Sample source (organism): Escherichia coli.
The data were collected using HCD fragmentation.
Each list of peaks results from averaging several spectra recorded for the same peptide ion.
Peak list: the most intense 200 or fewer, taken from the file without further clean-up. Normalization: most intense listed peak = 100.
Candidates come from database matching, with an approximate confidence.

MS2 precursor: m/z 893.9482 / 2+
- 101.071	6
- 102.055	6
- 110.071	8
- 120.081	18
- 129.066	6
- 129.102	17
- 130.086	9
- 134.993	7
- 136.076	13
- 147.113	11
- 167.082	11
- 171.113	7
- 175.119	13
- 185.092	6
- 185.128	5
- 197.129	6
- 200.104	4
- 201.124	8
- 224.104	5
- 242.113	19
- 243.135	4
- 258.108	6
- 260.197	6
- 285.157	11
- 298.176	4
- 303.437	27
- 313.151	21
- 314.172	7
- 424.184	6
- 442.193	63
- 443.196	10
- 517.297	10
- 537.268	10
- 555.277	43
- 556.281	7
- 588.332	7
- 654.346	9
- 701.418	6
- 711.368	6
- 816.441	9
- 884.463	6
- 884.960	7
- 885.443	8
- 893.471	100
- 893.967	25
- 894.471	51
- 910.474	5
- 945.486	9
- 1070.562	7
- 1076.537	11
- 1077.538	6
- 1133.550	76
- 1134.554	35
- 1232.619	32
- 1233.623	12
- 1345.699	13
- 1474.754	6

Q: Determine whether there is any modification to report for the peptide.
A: Yes, the peptide bears acetylation on the N-terminus.

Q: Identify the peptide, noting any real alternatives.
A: [+42.0106]-AAGAELVGMEDLAEQIK [0.99]

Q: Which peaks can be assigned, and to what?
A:
ion	m/z
imm. Q	101.071
imm. E	102.055
internal AG	129.066
y1-H2O	129.102
y1-NH3	130.086
y1	147.113
b2-H2O	167.082
b2	185.092
internal LA	185.128
internal AGA	200.104
b3-H2O	224.104
b3	242.113
internal EL	243.135
internal EQ	258.108
y2	260.197
a4	285.157
b4	313.151
internal AEL	314.172
b5-H2O	424.184
b5	442.193
b5 isotope	443.196
y4	517.297
b6-H2O	537.268
b6	555.277
b6 isotope	556.281
y5	588.332
b7	654.346
y6	701.418
b8	711.368
y7	816.441
prec-NH3(2+)	885.443
y8	945.486
y9	1076.537
y9 isotope	1077.538
y10	1133.550
y10 isotope	1134.554
y11	1232.619
y11 isotope	1233.623
y12	1345.699
y13	1474.754